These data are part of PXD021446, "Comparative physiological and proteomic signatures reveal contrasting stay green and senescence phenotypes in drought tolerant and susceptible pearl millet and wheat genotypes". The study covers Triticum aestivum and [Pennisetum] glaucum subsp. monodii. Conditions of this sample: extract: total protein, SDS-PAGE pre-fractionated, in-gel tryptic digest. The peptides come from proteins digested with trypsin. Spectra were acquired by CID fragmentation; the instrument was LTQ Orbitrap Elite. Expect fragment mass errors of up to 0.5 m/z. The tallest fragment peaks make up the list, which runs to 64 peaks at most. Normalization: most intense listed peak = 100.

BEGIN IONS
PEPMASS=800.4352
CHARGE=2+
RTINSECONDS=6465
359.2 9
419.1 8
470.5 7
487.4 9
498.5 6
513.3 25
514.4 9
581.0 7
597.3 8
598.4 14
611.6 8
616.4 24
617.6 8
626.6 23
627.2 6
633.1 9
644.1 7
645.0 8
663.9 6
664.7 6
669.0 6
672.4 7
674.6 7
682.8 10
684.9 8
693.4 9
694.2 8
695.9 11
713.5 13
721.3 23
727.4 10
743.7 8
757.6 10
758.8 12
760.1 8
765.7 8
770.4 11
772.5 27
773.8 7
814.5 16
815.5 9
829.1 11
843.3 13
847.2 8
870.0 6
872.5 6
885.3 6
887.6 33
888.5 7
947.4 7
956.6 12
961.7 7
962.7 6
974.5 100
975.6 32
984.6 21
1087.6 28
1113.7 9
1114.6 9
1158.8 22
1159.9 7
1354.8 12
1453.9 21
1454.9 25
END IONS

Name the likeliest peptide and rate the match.
DVVQAISDGVEQLVK
Reliability: near certain
Other contenders: -

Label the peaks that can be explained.
y3 at 359.2, y4 at 487.4, y5 at 616.4, y7 at 772.5, y8 at 887.6, y9 at 974.5, y10 at 1087.6, y11 at 1158.8, y12++ at 644.1, y13++ at 693.4, b5 at 513.3, b6 at 626.6, b7 at 713.5, b10 at 984.6, b11 at 1113.7, b13 at 1354.8, b14 at 1453.9, y4-NH3 at 470.5, a6 or y5-H2O at 598.4, y9-H2O or a10 at 956.6, b5 13C at 514.4, y8 13C at 888.5, y9 13C at 975.6, y11 13C at 1159.9

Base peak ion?
The ion observed at m/z 974.5 is y9. It represents the last 9 residues (SDGVEQLVK), charge 1+.

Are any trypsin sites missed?
No, none.

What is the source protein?
Uncharacterized protein (CFC21_081353, A0A9R1I521, Triticum aestivum), residues 200 to 214.